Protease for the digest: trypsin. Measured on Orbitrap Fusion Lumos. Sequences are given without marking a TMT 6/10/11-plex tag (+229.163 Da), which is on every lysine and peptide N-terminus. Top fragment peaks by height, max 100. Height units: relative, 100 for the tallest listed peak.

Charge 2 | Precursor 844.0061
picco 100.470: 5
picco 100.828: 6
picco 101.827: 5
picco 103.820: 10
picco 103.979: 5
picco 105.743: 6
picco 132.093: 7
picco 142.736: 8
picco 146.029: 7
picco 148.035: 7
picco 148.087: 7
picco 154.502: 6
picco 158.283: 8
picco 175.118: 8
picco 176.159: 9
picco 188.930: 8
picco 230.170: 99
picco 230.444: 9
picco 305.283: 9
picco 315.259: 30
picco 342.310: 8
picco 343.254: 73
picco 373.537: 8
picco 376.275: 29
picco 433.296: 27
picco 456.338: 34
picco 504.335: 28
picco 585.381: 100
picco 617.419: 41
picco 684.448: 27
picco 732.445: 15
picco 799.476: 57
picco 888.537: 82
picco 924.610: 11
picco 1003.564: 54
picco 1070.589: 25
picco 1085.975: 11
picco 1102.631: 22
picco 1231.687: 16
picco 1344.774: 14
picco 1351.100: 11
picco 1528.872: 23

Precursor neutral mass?
The calculation (m/z − 1.00728) × 2 returns 1685.998 Da.

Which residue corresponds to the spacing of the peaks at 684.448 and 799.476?
The gap amounts to 115.028; the matching residue is asparagine (N) with deamidation at residue mass 115.027.

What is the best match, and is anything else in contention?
{"LIEVN(deam)GVDLAGK": "near certain"}

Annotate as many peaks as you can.
b3 at 585.381, cleaved tag at 230.170, y7 at 888.537, b1 at 343.254, b5 at 799.476, y8 at 1003.564, y4 at 617.419, b2 at 456.338, a1 at 315.259, y1 at 376.275, y3 at 504.335, b4 at 684.448, y2 at 433.296, b8 at 1070.589, y9 at 1102.631, y10 at 1231.687, y5 at 732.445, y11 at 1344.774